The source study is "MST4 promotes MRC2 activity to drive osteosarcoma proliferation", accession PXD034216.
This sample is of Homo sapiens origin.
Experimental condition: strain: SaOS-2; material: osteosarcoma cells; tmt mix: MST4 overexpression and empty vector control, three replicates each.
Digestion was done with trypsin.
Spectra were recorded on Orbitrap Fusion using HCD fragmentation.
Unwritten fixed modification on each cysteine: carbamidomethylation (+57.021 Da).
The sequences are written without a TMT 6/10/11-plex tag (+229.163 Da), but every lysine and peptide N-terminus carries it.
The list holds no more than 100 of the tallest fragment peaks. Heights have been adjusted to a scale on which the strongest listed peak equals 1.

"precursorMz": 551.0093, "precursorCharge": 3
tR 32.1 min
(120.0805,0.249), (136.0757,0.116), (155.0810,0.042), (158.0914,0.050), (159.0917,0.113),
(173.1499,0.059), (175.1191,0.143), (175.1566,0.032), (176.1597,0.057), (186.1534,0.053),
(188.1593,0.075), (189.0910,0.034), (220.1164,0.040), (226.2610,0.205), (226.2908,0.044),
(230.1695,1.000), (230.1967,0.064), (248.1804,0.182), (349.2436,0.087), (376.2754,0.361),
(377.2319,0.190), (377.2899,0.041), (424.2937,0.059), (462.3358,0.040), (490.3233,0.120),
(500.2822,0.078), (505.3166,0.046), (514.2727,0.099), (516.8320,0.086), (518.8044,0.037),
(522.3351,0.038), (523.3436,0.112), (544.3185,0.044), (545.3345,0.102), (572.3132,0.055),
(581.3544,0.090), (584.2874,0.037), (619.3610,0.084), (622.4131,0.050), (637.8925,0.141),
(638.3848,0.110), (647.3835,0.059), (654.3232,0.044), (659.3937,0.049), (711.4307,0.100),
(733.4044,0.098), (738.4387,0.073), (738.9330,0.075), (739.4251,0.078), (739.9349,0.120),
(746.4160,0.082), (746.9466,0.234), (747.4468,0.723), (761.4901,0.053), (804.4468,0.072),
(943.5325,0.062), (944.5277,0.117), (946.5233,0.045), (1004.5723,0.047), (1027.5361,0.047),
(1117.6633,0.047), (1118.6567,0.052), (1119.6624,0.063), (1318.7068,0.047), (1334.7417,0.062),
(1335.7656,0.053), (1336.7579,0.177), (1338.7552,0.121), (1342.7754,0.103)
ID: FIENANKK - near certain
PTMs: only the fixed ones | Formula: C67[13C]12H130N15[15N]3O19 | Protein: Glutamine and serine-rich protein 1 (QSER1, Q2KHR3) | Position in protein: 1429-1436 | Species: Homo sapiens | Stretches of unproven order: N6-K7
Matched peaks:
| m/z | ion |
|---|---|
| 230.1695 | tag ion |
| 376.2754 | y1 |
| 120.0805 | imm(F) |
| 377.2319 | b1 |
| 637.8925 | y7(2+) |
| 490.3233 | b2 |
| 638.3848 | b7(2+) |
| 545.3345 | parent-NH3(3+) |
| 733.4044 | b4 |
| 581.3544 | y6(2+) |
| 349.2436 | a1 |
| 516.8320 | y5(2+) |
| 619.3610 | b3 |
| 804.4468 | b5 |
| 424.2937 | y3(2+) |
| 462.3358 | a2 |